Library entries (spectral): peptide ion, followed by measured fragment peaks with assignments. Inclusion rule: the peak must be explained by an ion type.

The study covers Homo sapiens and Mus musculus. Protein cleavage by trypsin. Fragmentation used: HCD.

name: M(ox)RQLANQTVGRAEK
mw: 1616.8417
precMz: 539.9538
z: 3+
mz: [129.102, 130.087, 147.113, 365.685, 429.717, 432.209, 436.233, 471.233, 501.773, 518.622, 533.952, 534.280, 545.287, 552.322, 560.315, 616.322, 659.381, 730.362, 760.429]
height: [999, 295, 495, 161, 210, 163, 192, 193, 157, 518, 146, 586, 490, 157, 412, 385, 678, 290, 541]
ion: ["y(1)-H2O", "y(1)-NH3", "y(1)", "b(6)(2+)", "b(7)(2+)", "b(3)", "y(8)-NH3(2+)", "b(8)-H2O(2+)", "y(9)(2+)", "p-CH4SO(3+)", "p-H2O(3+)", "p-NH3(3+)", "b(4)", "b(5)-CH4SO", "y(5)", "b(5)", "y(6)", "b(6)", "y(7)"]
Assignment confidence: confident, 99%